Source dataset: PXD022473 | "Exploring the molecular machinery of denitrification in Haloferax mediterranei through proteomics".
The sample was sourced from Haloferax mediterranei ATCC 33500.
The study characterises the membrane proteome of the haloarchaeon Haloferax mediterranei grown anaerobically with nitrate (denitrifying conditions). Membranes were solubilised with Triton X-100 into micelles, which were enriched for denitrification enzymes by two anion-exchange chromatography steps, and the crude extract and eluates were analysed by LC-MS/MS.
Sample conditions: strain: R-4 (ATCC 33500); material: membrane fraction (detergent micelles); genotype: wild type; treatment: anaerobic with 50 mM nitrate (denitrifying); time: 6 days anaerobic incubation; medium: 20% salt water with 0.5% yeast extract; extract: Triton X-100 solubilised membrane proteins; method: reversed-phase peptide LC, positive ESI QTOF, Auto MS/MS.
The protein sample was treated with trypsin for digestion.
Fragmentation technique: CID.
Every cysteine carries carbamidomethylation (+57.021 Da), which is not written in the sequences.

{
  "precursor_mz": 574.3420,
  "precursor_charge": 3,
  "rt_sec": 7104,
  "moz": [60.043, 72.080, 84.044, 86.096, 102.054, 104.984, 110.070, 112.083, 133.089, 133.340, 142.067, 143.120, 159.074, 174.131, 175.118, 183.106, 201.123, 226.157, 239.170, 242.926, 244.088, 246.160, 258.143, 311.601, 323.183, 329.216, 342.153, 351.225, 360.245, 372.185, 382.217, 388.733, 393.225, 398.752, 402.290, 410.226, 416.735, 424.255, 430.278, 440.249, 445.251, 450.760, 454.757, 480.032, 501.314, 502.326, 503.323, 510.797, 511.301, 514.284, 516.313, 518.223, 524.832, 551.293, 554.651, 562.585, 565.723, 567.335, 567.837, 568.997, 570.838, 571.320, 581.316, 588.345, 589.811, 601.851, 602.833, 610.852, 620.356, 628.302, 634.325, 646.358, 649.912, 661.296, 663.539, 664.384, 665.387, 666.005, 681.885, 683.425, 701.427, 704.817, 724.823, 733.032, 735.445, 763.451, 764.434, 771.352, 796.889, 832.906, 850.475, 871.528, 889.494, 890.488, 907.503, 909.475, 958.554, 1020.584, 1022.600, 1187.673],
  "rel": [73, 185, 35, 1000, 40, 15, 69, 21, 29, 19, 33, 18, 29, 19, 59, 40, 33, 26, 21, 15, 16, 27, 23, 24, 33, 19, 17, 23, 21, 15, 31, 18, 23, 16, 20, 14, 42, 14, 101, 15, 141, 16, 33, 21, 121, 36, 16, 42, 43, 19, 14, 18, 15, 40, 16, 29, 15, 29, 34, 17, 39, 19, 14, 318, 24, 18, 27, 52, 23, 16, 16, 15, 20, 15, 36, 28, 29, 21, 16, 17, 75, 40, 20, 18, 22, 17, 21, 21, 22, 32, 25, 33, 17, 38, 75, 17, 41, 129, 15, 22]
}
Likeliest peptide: (+43.01)-IVHGTLVSGLISAALAR
P(correct): 0.80
Assigned peaks:
- L/I immonium, 86.096
- y(6), 588.345
- V immonium, 72.080
- b(9)-H2O^2, 445.251
- b(10), 1020.584
- y(5), 501.314
- y(4), 430.278
- y(7), 701.427
- b(9), 907.503
- H immonium, 110.070
- y(1), 175.118
- b(12)^2, 610.852
- b(10)^2+i, 511.301
- b(10)^2, 510.797
- b(8)-H2O^2, 416.735
- y(10), 958.554
- b(5), 551.293
- b(11)^2+i, 567.837
- int IS, 201.123
- y(9), 871.528
- b(11)^2, 567.335
- b(6), 664.384
- y(2), 246.160
- b(8), 850.475
- int SGL, 258.143
- y(7)^2, 351.225
- b(3), 393.225
- y(6)-NH3, 571.320
- b(12)-H2O^2, 601.851
- b(9)-H2O, 889.494
- y(7)-H2O, 683.425
- b(7), 763.451
- b(14)^2, 681.885
- y(8)-H2O^2, 398.752
- b(6)-H2O, 646.358